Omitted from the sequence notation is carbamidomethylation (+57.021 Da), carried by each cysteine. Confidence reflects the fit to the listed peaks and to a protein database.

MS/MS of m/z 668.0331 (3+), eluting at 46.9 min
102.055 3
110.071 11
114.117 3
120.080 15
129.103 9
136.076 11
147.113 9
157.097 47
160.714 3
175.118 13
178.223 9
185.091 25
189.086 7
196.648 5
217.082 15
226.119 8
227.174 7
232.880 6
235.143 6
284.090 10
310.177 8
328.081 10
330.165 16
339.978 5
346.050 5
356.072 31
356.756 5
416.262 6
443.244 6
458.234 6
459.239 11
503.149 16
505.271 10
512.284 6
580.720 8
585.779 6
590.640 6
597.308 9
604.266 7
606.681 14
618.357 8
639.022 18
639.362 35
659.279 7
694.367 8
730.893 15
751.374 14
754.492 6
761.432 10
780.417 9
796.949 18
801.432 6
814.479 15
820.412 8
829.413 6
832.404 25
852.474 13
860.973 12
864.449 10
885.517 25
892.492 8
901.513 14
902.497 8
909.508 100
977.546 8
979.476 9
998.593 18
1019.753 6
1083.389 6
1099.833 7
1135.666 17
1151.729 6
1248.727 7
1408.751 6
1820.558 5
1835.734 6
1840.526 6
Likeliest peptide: SPPQAICLHLAGEVLAVAR
Confidence: very strong, 99%
Next best: none
Mods: only the fixed ones; Calculated mass: 2001.0830 Da; Explained intensity: 44%; Bonds covered: 13 of 18
Matched peaks: 175.118: y1, 416.262: y4, 814.479: y8, 885.517: y9, 998.593: y10, 1135.666: y11, 1248.727: y12, 1408.751: y13, 761.432: y14++, 796.949: y15++, 860.973: y16++, 909.508: y17++, 639.022: y18+++, 185.091: b2, 852.474: y16-NH3++, 157.097: a2, 102.055: imm(E), 110.071: imm(H), 639.362: y18+++ isotope

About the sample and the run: Sample conditions: run type: standard. The fragments were produced by HCD. Origin: chemical peptide synthesis.